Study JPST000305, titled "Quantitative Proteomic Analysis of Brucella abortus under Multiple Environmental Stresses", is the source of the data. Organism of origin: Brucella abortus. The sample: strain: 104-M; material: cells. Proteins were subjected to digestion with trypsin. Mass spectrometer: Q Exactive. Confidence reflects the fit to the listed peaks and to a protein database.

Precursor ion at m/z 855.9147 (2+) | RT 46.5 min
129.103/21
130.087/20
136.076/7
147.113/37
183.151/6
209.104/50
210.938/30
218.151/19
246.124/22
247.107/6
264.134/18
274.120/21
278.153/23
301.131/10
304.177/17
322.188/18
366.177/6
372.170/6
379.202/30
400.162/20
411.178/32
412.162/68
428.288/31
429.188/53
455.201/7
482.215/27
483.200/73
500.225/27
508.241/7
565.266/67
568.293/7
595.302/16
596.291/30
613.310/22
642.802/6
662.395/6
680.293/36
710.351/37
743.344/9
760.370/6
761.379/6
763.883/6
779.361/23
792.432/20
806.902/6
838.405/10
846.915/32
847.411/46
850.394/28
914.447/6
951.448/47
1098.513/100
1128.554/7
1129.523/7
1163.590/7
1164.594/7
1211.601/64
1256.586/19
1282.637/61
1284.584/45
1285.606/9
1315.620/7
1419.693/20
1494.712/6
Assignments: 129.103 y1-18, 130.087 y1-17, 136.076 imm(Y), 147.113 y1, 209.104 internal HA, 264.134 a2, 274.120 b2-18, 278.153 y2, 301.131 internal YH, 322.188 internal HAI, 372.170 internal YHA, 379.202 y3, 411.178 b3-18, 412.162 b3-17, 429.188 b3, 482.215 b4-18, 483.200 b4-17, 500.225 b4, 508.241 y4, 565.266 y5, 595.302 b5-18, 613.310 b5, 680.293 y6, 710.351 y13^2, 779.361 y7, 846.915 prec-18^2, 847.411 prec-18^2 13C, 850.394 y8, 914.447 b8-18, 951.448 y9, 1098.513 y10, 1128.554 b10-18, 1129.523 b10-17, 1211.601 y11, 1282.637 y12, 1419.693 y13
Top candidate: QYHAIFTAVDGETMK [99%]
Modifications: none | Precursor error: +3.8 ppm | Share of listed intensity explained: 76% | Protein: Nitrous-oxide reductase (nosZ, Q576Z2) | Location: 220-234 | Taxon: Brucella abortus | Neutral mass: 1709.815 Da